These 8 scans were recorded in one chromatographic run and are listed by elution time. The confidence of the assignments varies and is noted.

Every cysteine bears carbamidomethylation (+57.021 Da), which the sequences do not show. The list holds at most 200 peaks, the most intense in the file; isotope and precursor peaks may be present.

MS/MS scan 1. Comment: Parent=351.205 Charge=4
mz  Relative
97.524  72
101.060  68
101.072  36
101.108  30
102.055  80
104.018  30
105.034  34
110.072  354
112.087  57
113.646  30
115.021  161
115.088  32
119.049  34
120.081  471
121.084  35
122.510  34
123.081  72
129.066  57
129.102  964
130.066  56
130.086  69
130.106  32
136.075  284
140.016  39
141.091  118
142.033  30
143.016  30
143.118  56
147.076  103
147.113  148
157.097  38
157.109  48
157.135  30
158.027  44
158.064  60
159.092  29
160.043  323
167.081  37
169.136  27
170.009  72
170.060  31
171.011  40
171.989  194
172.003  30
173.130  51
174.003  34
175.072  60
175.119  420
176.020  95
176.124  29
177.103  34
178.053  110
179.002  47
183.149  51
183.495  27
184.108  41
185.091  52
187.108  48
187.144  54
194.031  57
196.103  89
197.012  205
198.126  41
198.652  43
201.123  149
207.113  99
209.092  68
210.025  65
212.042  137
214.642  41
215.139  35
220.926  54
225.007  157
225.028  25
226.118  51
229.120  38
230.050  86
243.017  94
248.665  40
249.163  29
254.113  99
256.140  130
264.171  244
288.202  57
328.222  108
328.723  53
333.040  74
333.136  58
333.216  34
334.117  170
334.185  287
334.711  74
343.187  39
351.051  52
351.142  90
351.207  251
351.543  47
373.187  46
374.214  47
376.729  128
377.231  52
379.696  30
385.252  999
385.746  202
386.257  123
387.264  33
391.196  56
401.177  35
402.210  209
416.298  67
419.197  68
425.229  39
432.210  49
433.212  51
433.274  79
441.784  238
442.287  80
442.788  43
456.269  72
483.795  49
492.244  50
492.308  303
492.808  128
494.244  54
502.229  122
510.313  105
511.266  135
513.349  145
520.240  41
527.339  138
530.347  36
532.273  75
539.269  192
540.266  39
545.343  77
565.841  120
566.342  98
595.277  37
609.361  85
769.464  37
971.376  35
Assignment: PSSFTINKPVRR
Match confidence: confident
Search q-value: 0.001
Neutral mass: 1400.791 Da
Fragment ions: 101.108: immonium K, 112.087: immonium R-NH3, 120.081: immonium F, 121.084: immonium F iso1, 157.097: a2, 157.109: y1-H2O, 167.081: b2-H2O, 175.119: y1, 176.124: y1 iso1, 185.091: b2, 254.113: b3-H2O, 264.171: y4^2, 328.222: y5^2, 328.723: y5^2 iso1, 351.207: prec^4, 376.729: y6-NH3^2, 377.231: y6-NH3^2 iso1, 391.196: a4, 401.177: b4-H2O, 419.197: b4, 433.274: y7-NH3^2, 441.784: y7^2, 442.287: y7^2 iso1, 442.788: y7^2 iso2, 483.795: y8-NH3^2, 492.244: a5, 492.308: y8^2, 492.808: y8^2 iso1, 502.229: b5-H2O, 510.313: y4-NH3, 520.240: b5, 527.339: y4, 565.841: y9^2, 566.342: y9^2 iso1, 609.361: y10^2

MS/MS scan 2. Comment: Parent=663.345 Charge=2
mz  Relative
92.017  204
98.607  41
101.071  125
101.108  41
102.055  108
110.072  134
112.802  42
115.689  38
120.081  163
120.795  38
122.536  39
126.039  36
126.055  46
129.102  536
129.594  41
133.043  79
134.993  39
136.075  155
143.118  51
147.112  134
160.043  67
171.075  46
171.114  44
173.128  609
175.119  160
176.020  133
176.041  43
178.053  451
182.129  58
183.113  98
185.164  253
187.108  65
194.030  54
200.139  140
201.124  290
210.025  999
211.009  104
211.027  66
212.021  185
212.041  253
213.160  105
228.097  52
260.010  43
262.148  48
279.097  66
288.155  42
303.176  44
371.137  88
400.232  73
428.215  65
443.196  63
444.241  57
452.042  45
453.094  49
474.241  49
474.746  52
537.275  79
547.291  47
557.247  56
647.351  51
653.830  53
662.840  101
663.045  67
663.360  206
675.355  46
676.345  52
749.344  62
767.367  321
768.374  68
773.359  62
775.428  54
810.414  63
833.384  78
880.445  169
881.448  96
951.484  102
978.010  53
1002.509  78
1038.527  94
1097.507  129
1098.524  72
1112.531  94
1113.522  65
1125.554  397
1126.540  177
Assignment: KVCYVQFPQR selected as M+1
Match confidence: probable
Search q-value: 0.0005
Neutral mass: 1324.675 Da (M+1 peak)
Fragment ions: 101.071: immonium Q, 101.108: a1, 120.081: immonium F, 133.043: immonium C(cam), 136.075: immonium Y, 175.119: y1, 303.176: y2, 400.232: y3, 547.291: y4, 653.830: prec-H2O^2, 662.840: prec^2, 675.355: y5, 1097.507: y8

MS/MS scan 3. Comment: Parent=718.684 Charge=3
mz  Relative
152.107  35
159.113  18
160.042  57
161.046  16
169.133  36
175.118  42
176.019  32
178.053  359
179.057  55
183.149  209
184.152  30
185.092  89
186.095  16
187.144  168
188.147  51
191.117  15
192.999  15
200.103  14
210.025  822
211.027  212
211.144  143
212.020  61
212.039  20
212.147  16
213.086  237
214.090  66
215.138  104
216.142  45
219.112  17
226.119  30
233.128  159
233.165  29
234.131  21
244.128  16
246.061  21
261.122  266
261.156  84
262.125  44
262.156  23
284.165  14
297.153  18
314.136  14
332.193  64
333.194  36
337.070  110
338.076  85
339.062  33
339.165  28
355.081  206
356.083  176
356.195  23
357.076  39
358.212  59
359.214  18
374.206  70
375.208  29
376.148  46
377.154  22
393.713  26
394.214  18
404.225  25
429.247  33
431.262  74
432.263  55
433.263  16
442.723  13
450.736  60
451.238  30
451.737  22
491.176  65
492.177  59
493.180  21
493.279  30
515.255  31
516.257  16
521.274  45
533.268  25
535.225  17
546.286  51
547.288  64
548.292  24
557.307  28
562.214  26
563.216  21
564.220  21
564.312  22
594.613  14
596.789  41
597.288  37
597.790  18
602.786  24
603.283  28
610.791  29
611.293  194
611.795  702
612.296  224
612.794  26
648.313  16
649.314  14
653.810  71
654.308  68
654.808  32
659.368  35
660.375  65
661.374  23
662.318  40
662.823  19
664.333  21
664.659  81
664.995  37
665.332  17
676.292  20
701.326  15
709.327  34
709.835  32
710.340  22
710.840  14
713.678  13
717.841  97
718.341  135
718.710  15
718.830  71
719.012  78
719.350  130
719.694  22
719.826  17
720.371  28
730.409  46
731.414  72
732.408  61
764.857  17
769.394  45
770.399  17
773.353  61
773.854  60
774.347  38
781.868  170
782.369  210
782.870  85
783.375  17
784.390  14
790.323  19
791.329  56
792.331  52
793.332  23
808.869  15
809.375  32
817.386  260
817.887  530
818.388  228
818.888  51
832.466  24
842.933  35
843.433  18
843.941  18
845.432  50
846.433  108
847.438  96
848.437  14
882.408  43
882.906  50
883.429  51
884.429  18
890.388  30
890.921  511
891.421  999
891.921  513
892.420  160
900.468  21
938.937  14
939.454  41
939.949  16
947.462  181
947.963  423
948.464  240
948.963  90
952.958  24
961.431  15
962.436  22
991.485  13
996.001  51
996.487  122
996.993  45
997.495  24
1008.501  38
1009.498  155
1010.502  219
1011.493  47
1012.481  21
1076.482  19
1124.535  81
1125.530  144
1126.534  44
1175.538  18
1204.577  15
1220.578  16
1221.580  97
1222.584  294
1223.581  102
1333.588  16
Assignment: YPIFAQQNYENPREATGR
Match confidence: confident
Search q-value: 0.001
Species: Arabidopsis thaliana
Neutral mass: 2153.030 Da
Fragment ions: 175.118: y1, 233.128: a2, 234.131: a2 iso1, 261.122: b2, 262.125: b2 iso1, 356.195: b3-H2O, 358.212: internal-PIF, 359.214: internal-PIF iso1, 374.206: b3, 375.208: b3 iso1, 393.713: y7^2, 394.214: y7^2 iso1, 404.225: y4, 429.247: internal-PIFA, 450.736: y8^2, 451.238: y8^2 iso1, 451.737: y8^2 iso2, 493.279: a4, 515.255: y9^2, 521.274: b4, 533.268: y5, 557.307: internal-PIFAQ, 596.789: y10^2, 597.288: y10^2 iso1, 597.790: y10^2 iso2, 653.810: y11^2, 654.308: y11^2 iso1, 654.808: y11^2 iso2, 664.333: y17^3, 709.327: y12-NH3^2, 709.835: y12-NH3^2 iso1, 710.340: y12-NH3^2 iso2, 710.840: y12-NH3^2 iso3, 720.371: b6, 769.394: y7-NH3, 770.399: y7-NH3 iso1, 773.353: y13-NH3^2, 773.854: y13-NH3^2 iso1, 781.868: y13^2, 782.369: y13^2 iso1, 782.870: y13^2 iso2, 783.375: y13^2 iso3, 808.869: y14-NH3^2, 817.386: y14^2, 882.408: y15-NH3^2, 882.906: y15-NH3^2 iso1, 883.429: y8-NH3, 884.429: y8-NH3 iso1, 890.921: y15^2, 891.421: y15^2 iso1, 891.921: y15^2 iso2, 892.420: y15^2 iso3, 900.468: y8, 947.462: y16^2, 952.958: b16-H2O^2, 1011.493: y9-H2O, 1012.481: y9-NH3, 1125.530: b9, 1126.534: b9 iso1, 1175.538: y10-NH3

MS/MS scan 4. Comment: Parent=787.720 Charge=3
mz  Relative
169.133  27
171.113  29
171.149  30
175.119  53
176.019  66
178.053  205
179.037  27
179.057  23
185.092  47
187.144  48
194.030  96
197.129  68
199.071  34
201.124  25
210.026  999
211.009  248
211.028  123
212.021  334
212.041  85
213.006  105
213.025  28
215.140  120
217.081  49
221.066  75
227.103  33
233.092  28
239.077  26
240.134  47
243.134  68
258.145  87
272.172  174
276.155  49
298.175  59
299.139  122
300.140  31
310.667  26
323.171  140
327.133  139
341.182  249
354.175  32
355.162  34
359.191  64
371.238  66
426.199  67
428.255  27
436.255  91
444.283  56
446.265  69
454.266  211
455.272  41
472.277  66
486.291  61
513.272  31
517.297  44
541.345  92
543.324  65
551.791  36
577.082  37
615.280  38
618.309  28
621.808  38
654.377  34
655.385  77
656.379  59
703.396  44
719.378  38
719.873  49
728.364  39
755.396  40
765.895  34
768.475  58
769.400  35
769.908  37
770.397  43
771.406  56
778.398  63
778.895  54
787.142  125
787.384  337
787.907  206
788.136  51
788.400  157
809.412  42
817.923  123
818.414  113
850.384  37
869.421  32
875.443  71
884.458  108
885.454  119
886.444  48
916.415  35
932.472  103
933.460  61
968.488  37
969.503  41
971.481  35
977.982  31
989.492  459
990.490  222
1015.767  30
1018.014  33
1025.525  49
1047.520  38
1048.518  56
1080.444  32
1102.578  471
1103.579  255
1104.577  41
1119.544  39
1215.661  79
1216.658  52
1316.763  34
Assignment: YYVVSDPN[Deamidated]DDNPVNPKPGTLR
Match confidence: unlikely
Alternatives: YYVVSDPNDDNPVN[Deamidated]PKPGTLR (unlikely); YYVVSDPNDDN[Deamidated]PVNPKPGTLR (unlikely)
Neutral mass: 2360.138 Da
Fragment ions (best match): 175.119: y1, 299.139: a2, 300.140: a2 iso1, 327.133: b2, 371.238: y3-H2O, 426.199: b3, 428.255: y4-H2O, 446.265: y4, 543.324: y5, 768.475: y7, 769.400: y14^2, 769.908: y14^2 iso1, 809.412: y15-NH3^2, 817.923: y15^2, 875.443: y16^2, 968.488: y18^2, 1018.014: y19^2

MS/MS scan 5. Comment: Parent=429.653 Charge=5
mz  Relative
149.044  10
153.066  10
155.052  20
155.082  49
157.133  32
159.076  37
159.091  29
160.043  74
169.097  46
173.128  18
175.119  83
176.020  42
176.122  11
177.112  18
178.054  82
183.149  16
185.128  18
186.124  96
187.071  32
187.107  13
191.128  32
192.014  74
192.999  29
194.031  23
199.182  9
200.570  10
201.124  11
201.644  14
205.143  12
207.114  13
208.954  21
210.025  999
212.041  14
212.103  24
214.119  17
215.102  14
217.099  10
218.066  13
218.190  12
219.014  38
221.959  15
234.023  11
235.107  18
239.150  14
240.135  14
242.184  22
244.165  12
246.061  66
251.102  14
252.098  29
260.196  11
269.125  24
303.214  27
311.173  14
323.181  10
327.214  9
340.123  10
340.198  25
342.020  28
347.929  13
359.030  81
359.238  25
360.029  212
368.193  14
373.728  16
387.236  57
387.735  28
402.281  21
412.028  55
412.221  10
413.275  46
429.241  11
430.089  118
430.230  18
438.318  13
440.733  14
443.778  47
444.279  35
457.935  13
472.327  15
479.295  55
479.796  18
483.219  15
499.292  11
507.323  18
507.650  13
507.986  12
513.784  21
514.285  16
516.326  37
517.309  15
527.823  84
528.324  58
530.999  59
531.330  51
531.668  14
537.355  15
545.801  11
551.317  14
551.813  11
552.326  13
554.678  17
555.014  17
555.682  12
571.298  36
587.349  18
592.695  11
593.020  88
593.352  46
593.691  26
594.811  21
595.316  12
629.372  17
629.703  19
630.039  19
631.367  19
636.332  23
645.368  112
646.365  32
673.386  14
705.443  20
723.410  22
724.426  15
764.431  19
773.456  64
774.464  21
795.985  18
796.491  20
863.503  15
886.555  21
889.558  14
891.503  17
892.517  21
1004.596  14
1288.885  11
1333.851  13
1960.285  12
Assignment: GPNVN[Deamidated]AAVRPLPALKENVKR
Match confidence: probable
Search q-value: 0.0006
Neutral mass: 2143.229 Da
Fragment ions: 155.082: b2, 175.119: y1, 176.122: y1 iso1, 201.644: y3^2, 252.098: b3-NH3, 269.125: b3, 303.214: y2, 311.173: internal-PNV, 327.214: internal-AVR, 340.198: a4, 368.193: b4, 387.236: y6^2, 387.735: y6^2 iso1, 402.281: y3, 440.733: b9^2, 443.778: y7^2, 444.279: y7^2 iso1, 479.295: y8^2, 479.796: y8^2 iso1, 483.219: b5, 507.323: y13^3, 516.326: y4, 527.823: y9^2, 528.324: y9^2 iso1, 530.999: y14^3, 531.330: y14^3 iso1, 531.668: y14^3 iso2, 545.801: b11^2, 554.678: y15^3, 555.014: y15^3 iso1, 593.020: y16^3, 593.352: y16^3 iso1, 593.691: y16^3 iso2, 645.368: y5, 646.365: y5 iso1, 773.456: y6, 774.464: y6 iso1, 795.985: y14^2, 796.491: y14^2 iso1, 886.555: y7

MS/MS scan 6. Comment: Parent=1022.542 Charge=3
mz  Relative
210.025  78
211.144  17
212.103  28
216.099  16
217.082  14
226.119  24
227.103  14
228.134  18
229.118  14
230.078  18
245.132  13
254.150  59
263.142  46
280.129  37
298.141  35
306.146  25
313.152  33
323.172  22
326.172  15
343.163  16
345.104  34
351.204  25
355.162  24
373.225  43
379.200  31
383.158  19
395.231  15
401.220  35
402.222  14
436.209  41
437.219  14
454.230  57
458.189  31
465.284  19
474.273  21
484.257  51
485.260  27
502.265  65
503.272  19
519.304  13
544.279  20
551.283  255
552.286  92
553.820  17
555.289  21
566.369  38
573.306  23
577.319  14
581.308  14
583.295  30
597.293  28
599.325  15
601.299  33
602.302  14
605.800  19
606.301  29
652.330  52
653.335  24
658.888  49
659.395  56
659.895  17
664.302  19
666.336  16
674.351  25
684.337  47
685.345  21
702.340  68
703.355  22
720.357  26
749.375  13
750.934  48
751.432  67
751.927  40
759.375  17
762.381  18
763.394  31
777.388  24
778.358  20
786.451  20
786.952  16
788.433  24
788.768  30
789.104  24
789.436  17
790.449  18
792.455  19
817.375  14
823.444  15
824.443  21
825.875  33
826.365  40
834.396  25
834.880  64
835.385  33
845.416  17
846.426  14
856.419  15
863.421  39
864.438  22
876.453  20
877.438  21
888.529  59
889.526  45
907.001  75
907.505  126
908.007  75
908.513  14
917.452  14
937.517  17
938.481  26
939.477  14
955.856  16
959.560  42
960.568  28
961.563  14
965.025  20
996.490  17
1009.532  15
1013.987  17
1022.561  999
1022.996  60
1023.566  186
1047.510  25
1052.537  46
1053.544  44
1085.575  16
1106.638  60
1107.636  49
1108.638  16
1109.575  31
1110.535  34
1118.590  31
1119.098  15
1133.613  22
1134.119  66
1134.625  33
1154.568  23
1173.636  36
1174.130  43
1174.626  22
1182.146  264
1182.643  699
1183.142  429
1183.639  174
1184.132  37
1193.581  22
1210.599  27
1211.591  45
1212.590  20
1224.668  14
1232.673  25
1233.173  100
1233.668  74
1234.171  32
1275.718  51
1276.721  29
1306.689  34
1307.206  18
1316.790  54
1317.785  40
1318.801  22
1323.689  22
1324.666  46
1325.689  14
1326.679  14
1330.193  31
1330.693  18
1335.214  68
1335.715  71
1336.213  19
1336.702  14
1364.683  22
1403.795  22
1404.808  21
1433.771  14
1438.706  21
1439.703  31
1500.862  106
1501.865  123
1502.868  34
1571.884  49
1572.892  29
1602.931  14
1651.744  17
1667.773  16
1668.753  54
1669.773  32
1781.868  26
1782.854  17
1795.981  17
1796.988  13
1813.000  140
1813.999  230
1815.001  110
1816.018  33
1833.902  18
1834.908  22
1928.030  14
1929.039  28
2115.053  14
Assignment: EAPVGFTPPQLDPN[Deamidated]TPSPIFAGSTGGLLRK
Match confidence: probable
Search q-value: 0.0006
Neutral mass: 3064.604 Da
Fragment ions: 211.144: internal-PI, 216.099: internal-AGS, 217.082: internal-N[Deamidated]T, 226.119: internal-PQ, 228.134: internal-GGL, 229.118: internal-LD, 254.150: internal-PVG, 280.129: b3-H2O, 298.141: b3, 306.146: internal-GFT, 323.172: internal-PPQ, 326.172: internal-LDP, 379.200: b4-H2O, 395.231: internal-PSPI, 401.220: internal-PVGF, 402.222: internal-PVGF iso1, 454.230: b5, 502.265: internal-PVGFT, 503.272: internal-PVGFT iso1, 551.283: internal-PPQLD, 552.286: internal-PPQLD iso1, 553.820: y11^2, 573.306: a6, 583.295: b6-H2O, 599.325: internal-PVGFTP, 601.299: b6, 602.302: b6 iso1, 658.888: y13^2, 659.395: y13^2 iso1, 659.895: y13^2 iso2, 674.351: a7, 684.337: b7-H2O, 685.345: b7-H2O iso1, 702.340: b7, 750.934: y15^2, 751.432: y15^2 iso1, 751.927: y15^2 iso2, 792.455: y16-H2O^2, 888.529: y9, 889.526: y9 iso1, 907.505: y18^2, 908.007: y18^2 iso1, 908.513: y18^2 iso2, 959.560: y10, 960.568: y10 iso1, 965.025: y19^2, 1085.575: y21^2, 1106.638: y11, 1107.636: y11 iso1, 1108.638: y11 iso2, 1134.119: y22^2, 1134.625: y22^2 iso1, 1173.636: y23-H2O^2, 1174.130: y23-H2O^2 iso1, 1174.626: y23-H2O^2 iso2, 1182.643: y23^2, 1183.142: y23^2 iso1, 1183.639: y23^2 iso2, 1184.132: y23^2 iso3, 1224.668: y24-NH3^2, 1233.173: y24^2, 1233.668: y24^2 iso1, 1234.171: y24^2 iso2, 1306.689: y25^2, 1316.790: y13, 1317.785: y13 iso1, 1335.214: y26^2, 1335.715: y26^2 iso1, 1336.213: y26^2 iso2, 1403.795: y14, 1404.808: y14 iso1, 1500.862: y15, 1501.865: y15 iso1, 1502.868: y15 iso2, 1795.981: y18-H2O, 1796.988: y18-H2O iso1, 1813.999: y18, 1815.001: y18 iso1, 1816.018: y18 iso2, 1929.039: y19

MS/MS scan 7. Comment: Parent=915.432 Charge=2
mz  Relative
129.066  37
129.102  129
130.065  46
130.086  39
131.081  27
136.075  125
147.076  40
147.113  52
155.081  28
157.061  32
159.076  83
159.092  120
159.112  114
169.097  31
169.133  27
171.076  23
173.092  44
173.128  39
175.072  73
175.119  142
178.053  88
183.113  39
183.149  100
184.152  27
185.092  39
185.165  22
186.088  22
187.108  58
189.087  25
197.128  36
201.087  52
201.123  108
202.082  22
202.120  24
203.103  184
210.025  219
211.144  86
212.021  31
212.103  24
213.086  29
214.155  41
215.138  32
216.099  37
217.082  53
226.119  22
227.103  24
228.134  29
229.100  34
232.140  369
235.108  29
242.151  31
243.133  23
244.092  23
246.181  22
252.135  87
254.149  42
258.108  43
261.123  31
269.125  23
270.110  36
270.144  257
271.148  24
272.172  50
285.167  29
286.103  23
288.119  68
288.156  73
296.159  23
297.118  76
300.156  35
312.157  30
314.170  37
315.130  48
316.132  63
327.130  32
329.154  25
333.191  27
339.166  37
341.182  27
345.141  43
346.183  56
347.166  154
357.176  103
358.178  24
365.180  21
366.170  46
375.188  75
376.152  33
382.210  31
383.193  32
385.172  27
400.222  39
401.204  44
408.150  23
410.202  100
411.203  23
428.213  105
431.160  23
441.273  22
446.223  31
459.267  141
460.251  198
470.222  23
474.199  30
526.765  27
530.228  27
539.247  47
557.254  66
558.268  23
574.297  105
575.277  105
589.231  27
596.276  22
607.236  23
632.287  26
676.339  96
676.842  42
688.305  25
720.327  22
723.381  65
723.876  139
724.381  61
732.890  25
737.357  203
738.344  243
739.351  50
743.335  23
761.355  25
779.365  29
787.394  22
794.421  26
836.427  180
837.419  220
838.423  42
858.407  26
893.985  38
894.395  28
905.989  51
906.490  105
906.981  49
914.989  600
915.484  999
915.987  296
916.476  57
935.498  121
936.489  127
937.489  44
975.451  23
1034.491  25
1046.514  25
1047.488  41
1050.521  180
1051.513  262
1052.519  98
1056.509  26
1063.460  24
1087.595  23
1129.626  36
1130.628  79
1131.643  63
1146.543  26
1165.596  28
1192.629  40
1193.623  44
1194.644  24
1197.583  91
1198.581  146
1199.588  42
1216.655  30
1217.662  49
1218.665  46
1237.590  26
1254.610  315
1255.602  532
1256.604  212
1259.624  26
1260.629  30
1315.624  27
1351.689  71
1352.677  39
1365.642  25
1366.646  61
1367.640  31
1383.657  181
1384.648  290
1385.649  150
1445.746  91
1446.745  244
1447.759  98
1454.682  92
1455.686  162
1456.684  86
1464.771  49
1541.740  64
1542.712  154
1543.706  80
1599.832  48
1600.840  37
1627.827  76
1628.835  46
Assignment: SSLSAEGFDVVYDIN[Deamidated]GR
Match confidence: probable
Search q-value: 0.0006
Neutral mass: 1828.849 Da
Fragment ions: 131.081: internal-SA-CO, 136.075: immonium Y, 147.076: a2, 157.061: b2-H2O, 159.076: internal-SA, 173.092: internal-AE-CO, 173.128: internal-SL-CO, 175.072: b2, 175.119: y1, 183.113: internal-SL-H2O, 201.087: internal-AE, 201.123: internal-SL, 232.140: y2, 258.108: internal-AEG, 270.110: internal-SAE-H2O, 270.144: b3-H2O, 271.148: b3-H2O iso1, 288.119: internal-SAE, 288.156: b3, 314.170: internal-DVV, 345.141: internal-SAEG, 347.166: y3, 357.176: b4-H2O, 358.178: b4-H2O iso1, 375.188: b4, 401.204: internal-LSAE, 428.213: b5-H2O, 446.223: b5, 460.251: y4, 557.254: b6-H2O, 575.277: b6, 632.287: b7, 720.327: y6-H2O, 738.344: y6, 739.351: y6 iso1, 761.355: b8-H2O, 779.365: b8, 837.419: y7, 838.423: y7 iso1, 894.395: b9, 936.489: y8, 937.489: y8 iso1, 975.451: b10-H2O, 1034.491: y9-NH3, 1051.513: y9, 1052.519: y9 iso1, 1198.581: y10, 1199.588: y10 iso1, 1237.590: b12-H2O, 1255.602: b12, 1256.604: b12 iso1, 1366.646: y12-H2O, 1367.640: y12-H2O iso1, 1384.648: y12, 1385.649: y12 iso1, 1455.686: y13, 1456.684: y13 iso1, 1542.712: y14, 1543.706: y14 iso1

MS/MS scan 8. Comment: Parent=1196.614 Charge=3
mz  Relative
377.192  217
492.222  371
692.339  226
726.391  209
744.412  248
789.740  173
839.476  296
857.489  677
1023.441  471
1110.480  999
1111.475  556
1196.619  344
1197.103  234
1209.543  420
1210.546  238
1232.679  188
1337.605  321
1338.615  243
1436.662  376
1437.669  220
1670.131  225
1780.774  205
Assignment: IQGIGAGFIPSVLNVDLIDEVVQVSSDESIDMAR selected as M+1
Match confidence: likely
Alternatives: IQGIGAGFIPSVLN[Deamidated]VDLIDEVVQVSSDESIDMAR (unlikely)
Neutral mass: 3586.820 Da (M+1 peak)
Fragment ions (best match): 377.192: y3, 492.222: y4, 692.339: y6, 726.391: b8-H2O, 744.412: b8, 839.476: b9-H2O, 857.489: b9, 1023.441: y9, 1110.480: y10, 1111.475: y10 iso1, 1209.543: y11, 1210.546: y11 iso1, 1337.605: y12, 1338.615: y12 iso1, 1436.662: y13, 1437.669: y13 iso1

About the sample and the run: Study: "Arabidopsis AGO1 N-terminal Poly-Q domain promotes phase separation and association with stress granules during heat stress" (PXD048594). Sample organism: Arabidopsis thaliana. GFP-AGO1 was immunoprecipitated from Arabidopsis seedlings after 1 h heat stress at 37°C and its interacting proteins were identified by mass spectrometry. Enrichment was measured against Col-0 and GFP-only control IPs. The digesting enzyme was trypsin. Instrument | Q Exactive Plus.